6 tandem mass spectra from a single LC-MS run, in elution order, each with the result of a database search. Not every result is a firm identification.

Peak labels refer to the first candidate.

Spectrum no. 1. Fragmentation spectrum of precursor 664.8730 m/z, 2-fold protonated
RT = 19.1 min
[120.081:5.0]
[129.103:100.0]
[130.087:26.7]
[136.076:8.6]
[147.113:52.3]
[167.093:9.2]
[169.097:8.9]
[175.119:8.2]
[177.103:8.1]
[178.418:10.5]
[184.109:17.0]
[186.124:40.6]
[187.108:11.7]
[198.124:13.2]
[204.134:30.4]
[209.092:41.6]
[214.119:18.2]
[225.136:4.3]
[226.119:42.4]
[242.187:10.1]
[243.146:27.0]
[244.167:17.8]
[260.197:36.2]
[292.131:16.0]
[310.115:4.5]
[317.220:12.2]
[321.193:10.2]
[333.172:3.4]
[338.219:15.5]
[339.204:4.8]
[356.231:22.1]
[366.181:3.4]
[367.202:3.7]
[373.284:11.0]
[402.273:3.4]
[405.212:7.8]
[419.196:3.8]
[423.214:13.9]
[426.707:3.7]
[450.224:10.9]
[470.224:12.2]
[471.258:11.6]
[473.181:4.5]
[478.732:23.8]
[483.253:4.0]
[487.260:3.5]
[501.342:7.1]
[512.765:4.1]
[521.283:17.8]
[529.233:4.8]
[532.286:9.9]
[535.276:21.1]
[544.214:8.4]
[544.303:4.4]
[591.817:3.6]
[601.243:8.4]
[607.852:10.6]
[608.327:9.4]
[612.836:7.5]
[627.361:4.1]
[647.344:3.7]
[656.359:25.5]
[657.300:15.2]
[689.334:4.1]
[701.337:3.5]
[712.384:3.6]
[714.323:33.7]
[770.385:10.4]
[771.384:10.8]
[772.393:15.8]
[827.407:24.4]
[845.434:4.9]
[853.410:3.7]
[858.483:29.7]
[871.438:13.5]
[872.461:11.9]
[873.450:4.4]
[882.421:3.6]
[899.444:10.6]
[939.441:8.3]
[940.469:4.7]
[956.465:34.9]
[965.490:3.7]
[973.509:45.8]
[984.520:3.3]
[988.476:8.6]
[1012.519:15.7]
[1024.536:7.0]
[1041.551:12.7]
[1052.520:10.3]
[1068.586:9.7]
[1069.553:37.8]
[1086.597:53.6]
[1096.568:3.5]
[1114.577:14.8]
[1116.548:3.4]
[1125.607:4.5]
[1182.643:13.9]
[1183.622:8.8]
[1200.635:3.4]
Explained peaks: 147.11 -> y1 +K, 260.20 -> y2 +L, 373.28 -> y3 +I, 501.34 -> y4 +Q, 858.48 -> y6 +H(cam)Y, 973.51 -> y7 +D, 487.26 -> y7^2, 1086.60 -> y8 +L, 607.85 -> y9^2 +K, 243.15 -> b2 +NK, 356.23 -> b3 +L, 471.26 -> b4 +D, 333.17 -> b5^2 +H(cam), 956.47 -> b7 +YQ, 478.73 -> b7^2, 1069.55 -> b8 +I, 535.28 -> b8^2, 1182.64 -> b9 +L, 591.82 -> b9^2, 129.10 -> y1-H2O, 130.09 -> y1-NH3, 242.19 -> y2-H2O, 1068.59 -> y8-H2O, 225.14 -> b2-H2O, 226.12 -> b2-NH3, 338.22 -> b3-H2O, 339.20 -> b3-NH3, 939.44 -> b7-NH3, 470.22 -> b7-NH3^2, 1052.52 -> b8-NH3, 1041.55 -> a8, 656.36 -> precursor-NH3^2, 292.13 -> internal-YQ, 310.12 -> internal-DH(cam), 405.21 -> internal-YQI, 473.18 -> internal-DH(cam)Y, 601.24 -> internal-DH(cam)YQ, 136.08 -> immonium Y
Leading candidate: NKLDH(cam)YQILK
ID confidence: 70%

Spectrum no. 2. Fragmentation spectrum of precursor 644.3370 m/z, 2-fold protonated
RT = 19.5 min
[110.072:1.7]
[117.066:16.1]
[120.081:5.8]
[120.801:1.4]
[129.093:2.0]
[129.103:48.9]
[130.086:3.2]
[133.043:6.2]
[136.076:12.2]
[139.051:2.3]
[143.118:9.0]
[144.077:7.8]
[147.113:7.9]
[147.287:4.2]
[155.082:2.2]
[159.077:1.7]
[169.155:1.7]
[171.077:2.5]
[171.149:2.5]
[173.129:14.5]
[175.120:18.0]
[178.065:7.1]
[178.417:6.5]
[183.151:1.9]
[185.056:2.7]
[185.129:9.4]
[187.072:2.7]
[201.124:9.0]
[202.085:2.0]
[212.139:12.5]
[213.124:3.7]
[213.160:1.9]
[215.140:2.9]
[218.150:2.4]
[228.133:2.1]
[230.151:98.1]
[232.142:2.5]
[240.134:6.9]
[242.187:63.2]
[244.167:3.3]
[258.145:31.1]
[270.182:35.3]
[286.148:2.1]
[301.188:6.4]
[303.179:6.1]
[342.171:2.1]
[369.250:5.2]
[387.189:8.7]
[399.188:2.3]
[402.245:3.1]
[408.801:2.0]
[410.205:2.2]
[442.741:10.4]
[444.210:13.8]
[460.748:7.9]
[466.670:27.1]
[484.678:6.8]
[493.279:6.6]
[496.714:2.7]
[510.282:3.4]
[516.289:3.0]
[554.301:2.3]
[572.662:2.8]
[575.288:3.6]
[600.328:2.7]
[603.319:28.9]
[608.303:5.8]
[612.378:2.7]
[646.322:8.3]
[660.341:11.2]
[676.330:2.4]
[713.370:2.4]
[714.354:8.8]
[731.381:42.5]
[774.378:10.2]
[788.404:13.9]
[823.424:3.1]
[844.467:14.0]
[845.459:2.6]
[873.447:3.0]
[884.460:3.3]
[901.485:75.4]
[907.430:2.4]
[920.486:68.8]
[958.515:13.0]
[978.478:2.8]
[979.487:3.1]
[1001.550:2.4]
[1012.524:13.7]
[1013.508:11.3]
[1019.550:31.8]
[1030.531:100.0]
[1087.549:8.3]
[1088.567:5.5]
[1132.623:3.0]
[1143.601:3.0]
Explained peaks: 175.12 -> y1 +R, 303.18 -> y2 +Q, 402.25 -> y3 +V, 516.29 -> y4 +N, 603.32 -> y5 +S, 731.38 -> y6 +Q, 844.47 -> y7 +L, 901.49 -> y8 +G, 1030.53 -> y9 +E, 258.15 -> b2 +(cam)-SL, 387.19 -> b3 +E, 444.21 -> b4 +G, 286.15 -> y2-NH3, 713.37 -> y6-H2O, 714.35 -> y6-NH3, 884.46 -> y8-NH3, 1012.52 -> y9-H2O, 1013.51 -> y9-NH3, 240.13 -> b2-H2O, 117.07 -> a1, 230.15 -> a2, 159.08 -> internal-EG-CO, 187.07 -> internal-EG, 202.09 -> internal-SN, 228.13 -> internal-VQ
Leading candidate: (cam)-SLEGLQSNVQR
ID confidence: 70%

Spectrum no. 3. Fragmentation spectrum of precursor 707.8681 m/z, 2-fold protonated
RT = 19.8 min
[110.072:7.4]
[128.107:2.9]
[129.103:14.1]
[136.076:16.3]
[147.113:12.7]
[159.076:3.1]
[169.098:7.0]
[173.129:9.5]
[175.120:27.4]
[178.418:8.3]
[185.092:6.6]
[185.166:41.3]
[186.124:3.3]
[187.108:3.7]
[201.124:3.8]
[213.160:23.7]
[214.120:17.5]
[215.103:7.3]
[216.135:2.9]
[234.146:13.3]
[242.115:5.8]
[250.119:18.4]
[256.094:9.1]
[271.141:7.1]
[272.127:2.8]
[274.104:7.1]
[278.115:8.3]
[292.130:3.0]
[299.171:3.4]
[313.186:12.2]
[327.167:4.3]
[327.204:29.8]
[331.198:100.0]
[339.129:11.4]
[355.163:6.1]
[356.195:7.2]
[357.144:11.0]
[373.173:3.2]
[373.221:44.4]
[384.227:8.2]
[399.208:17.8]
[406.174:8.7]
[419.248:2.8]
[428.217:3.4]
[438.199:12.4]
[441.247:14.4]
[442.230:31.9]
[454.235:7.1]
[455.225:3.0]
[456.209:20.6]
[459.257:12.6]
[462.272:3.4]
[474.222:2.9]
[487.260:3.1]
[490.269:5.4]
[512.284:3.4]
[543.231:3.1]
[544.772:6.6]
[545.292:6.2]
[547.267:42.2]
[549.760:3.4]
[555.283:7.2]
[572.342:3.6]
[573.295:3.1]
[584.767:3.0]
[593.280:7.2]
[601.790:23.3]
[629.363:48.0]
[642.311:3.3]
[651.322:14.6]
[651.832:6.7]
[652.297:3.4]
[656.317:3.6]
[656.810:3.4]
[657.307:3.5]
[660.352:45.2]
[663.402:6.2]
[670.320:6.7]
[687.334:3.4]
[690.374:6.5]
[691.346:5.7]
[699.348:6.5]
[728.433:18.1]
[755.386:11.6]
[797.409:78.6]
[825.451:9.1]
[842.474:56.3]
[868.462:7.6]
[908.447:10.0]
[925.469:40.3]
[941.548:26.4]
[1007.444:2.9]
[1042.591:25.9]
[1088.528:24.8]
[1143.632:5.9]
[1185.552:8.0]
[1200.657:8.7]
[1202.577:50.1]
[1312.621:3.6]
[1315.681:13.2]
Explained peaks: 175.12 -> y1 +R, 373.22 -> y3 +PT, 660.35 -> y5 +VM(cam), 797.41 -> y6 +H, 399.21 -> y6^2, 925.47 -> y7 +Q, 1088.53 -> y8 +Y, 544.77 -> y8^2, 1202.58 -> y9 +N, 601.79 -> y9^2, 213.16 -> b2 +VI, 327.20 -> b3 +N, 490.27 -> b4 +Y, 755.39 -> b6 +QH, 356.20 -> y3-NH3, 908.45 -> y7-NH3, 454.24 -> y7-H2O^2, 1185.55 -> y9-NH3, 593.28 -> y9-NH3^2, 185.17 -> a2, 462.27 -> a4, 250.12 -> internal-NY-CO, 278.12 -> internal-NY, 292.13 -> internal-YQ, 406.17 -> internal-NYQ, 543.23 -> internal-NYQH, 110.07 -> immonium H, 136.08 -> immonium Y
Leading candidate: VINYQHVM(cam)PTR
ID confidence: 75%

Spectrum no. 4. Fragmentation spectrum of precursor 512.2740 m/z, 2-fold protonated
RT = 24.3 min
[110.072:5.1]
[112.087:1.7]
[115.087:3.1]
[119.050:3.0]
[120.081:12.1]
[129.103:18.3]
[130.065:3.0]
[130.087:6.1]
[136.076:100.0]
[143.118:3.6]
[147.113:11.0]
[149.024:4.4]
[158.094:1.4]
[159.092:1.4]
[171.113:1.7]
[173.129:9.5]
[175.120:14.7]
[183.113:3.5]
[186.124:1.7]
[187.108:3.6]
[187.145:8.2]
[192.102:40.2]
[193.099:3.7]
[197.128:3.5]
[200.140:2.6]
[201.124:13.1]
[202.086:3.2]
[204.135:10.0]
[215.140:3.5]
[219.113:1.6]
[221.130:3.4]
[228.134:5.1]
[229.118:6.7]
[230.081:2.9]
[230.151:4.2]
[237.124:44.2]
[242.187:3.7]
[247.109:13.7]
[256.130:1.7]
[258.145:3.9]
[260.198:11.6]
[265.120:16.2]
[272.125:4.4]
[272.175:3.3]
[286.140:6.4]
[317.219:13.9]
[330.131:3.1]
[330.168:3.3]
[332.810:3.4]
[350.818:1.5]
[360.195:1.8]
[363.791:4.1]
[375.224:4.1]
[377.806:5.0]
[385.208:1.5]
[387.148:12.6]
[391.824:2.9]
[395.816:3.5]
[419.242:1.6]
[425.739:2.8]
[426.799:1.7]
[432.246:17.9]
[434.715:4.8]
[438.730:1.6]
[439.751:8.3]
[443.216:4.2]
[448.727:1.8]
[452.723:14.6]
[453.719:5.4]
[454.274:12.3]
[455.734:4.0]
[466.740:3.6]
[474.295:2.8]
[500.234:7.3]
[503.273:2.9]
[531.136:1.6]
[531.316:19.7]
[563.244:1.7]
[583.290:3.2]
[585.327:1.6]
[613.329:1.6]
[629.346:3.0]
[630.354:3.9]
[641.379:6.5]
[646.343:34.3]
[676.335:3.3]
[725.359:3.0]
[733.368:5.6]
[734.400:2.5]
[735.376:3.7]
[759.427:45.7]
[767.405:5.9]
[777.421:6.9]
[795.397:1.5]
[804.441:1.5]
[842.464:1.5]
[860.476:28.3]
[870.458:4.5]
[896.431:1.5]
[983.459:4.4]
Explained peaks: 147.11 -> y1 +K, 260.20 -> y2 +L, 432.25 -> y3 +D(cam), 531.32 -> y4 +V, 646.34 -> y5 +D, 759.43 -> y6 +L, 860.48 -> y7 +T, 265.12 -> b2 +YT, 129.10 -> y1-H2O, 130.09 -> y1-NH3, 242.19 -> y2-H2O, 842.46 -> y7-H2O, 247.11 -> b2-H2O, 360.20 -> b3-H2O, 237.12 -> a2, 503.27 -> precursor-H2O^2, 187.15 -> internal-TL-CO, 197.13 -> internal-TL-H2O, 201.12 -> internal-LD-CO, 215.14 -> internal-TL, 229.12 -> internal-LD, 258.15 -> internal-D(cam)L-CO, 272.13 -> internal-VD(cam), 286.14 -> internal-D(cam)L, 330.17 -> internal-TLD, 385.21 -> internal-VD(cam)L, 500.23 -> internal-LDVD(cam), 136.08 -> immonium Y
Leading candidate: YTLDVD(cam)LK
ID confidence: 60%
Not ruled out: YTLD(cam)VDLK - 10%
Positional isomers that this scan does not fully resolve.

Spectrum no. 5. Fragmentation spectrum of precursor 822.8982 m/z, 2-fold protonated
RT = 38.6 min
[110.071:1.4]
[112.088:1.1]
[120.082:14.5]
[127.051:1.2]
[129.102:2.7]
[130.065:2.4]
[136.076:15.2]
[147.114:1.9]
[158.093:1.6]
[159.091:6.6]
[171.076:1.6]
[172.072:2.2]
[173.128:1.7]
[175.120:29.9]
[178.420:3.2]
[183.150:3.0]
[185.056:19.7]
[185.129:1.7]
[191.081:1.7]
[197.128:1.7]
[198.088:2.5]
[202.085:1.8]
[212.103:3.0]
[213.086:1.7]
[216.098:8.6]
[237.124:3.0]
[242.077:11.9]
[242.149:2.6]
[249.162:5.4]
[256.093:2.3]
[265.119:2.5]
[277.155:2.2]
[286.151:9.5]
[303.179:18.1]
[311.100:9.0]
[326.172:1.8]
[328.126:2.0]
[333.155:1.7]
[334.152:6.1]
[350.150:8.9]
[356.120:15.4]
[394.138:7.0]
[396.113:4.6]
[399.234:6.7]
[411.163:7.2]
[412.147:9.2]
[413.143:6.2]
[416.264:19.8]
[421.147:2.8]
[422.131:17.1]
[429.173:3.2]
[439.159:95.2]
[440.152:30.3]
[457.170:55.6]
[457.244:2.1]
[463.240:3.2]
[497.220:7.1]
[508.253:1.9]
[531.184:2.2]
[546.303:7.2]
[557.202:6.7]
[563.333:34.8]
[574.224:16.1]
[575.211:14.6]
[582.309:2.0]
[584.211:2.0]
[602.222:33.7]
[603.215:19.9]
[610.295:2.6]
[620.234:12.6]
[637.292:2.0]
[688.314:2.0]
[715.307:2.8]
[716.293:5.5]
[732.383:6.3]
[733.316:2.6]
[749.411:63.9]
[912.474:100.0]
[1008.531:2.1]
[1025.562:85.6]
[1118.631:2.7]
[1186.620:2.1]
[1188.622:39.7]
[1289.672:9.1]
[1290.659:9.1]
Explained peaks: 175.12 -> y1 +R, 303.18 -> y2 +Q, 912.47 -> y9, 1025.56 -> y10 +L, 1188.62 -> y11 +Y, 1289.67 -> y12 +T, 185.06 -> b2 +DS(-h2o), 356.12 -> b4 +NG, 457.17 -> b5 +T, 620.23 -> b6 +Y, 733.32 -> b7 +L, 158.09 -> y1-NH3, 286.15 -> y2-NH3, 1008.53 -> y10-NH3, 439.16 -> b5-H2O, 602.22 -> b6-H2O, 603.22 -> b6-NH3, 715.31 -> b7-H2O, 716.29 -> b7-NH3, 328.13 -> a4, 429.17 -> a5, 172.07 -> internal-NG, 198.09 -> internal-SAG-H2O, 216.10 -> internal-SAG, 237.12 -> internal-TY-CO, 249.16 -> internal-YL-CO, 265.12 -> internal-TY, 277.16 -> internal-YL, 110.07 -> immonium H, 112.09 -> immonium R-NH3, 136.08 -> immonium Y
Leading candidate: DS(-h2o)NGTYLSAGHSIGQR
ID confidence: 20%
Not ruled out: D(-h2o)SNGTYLSAGHSIGQR - 20%
Positional isomers that this scan does not fully resolve.

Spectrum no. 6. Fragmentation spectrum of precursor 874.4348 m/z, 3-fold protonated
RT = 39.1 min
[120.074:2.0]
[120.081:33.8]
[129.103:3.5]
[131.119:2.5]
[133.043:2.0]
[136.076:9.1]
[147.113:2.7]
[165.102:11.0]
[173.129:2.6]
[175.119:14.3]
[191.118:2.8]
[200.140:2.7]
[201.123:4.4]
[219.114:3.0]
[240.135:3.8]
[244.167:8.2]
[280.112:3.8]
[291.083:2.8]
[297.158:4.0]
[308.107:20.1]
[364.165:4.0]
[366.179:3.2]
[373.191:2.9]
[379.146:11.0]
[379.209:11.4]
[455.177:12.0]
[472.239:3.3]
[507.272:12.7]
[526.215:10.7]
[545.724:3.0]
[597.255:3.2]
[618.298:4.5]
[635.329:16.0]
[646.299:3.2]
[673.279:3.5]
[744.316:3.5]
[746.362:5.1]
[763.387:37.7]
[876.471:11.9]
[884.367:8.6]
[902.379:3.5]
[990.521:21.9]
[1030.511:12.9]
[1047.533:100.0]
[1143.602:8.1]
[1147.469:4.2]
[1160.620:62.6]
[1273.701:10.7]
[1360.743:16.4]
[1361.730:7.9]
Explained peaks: 175.12 -> y1 +R, 379.21 -> y3 +GF, 507.27 -> y4 +Q, 635.33 -> y5 +Q, 763.39 -> y6 +Q, 876.47 -> y7 +I, 990.52 -> y8 +N, 1047.53 -> y9 +G, 1160.62 -> y10 +I, 1273.70 -> y11 +I, 1360.74 -> y12 +S, 308.11 -> b2 +FC(cam), 455.18 -> b3 +F, 526.22 -> b4 +A, 673.28 -> b5 +F, 744.32 -> b6 +A, 902.38 -> b8 +GT, 1147.47 -> b11 +MGG, 618.30 -> y5-NH3, 746.36 -> y6-NH3, 1030.51 -> y9-NH3, 1143.60 -> y10-NH3, 884.37 -> b8-H2O, 280.11 -> a2, 173.13 -> internal-LS-CO, 191.12 -> internal-FA-CO, 201.12 -> internal-LS, 219.11 -> internal-FA, 366.18 -> internal-FAF, 379.15 -> internal-C(cam)FA, 120.08 -> immonium F, 133.04 -> immonium C(cam)
Leading candidate: FC(cam)FAFAGTMGGLSIIGNIQQQGFR selected as M+1
ID confidence: 99%
Calculated mass: 2619.2726 Da

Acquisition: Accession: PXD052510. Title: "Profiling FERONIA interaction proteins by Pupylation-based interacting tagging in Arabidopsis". Biological source: Arabidopsis thaliana. Anti-FLAG immunoprecipitation of pupylated proteins, SDS-PAGE, in-gel trypsin digestion, C18 tip cleanup; Easy-nLC 1200 C18 42-min gradient, Orbitrap Fusion Lumos DDA, label-free quantification in Proteome Discoverer 2.2. Conditions of this sample: strain: Col-0; extract: anti-FLAG immunoprecipitation of pupylated proteins. Peptides were produced with trypsin as the protease. Instrument used: Orbitrap Fusion Lumos. Fragmentation used: HCD.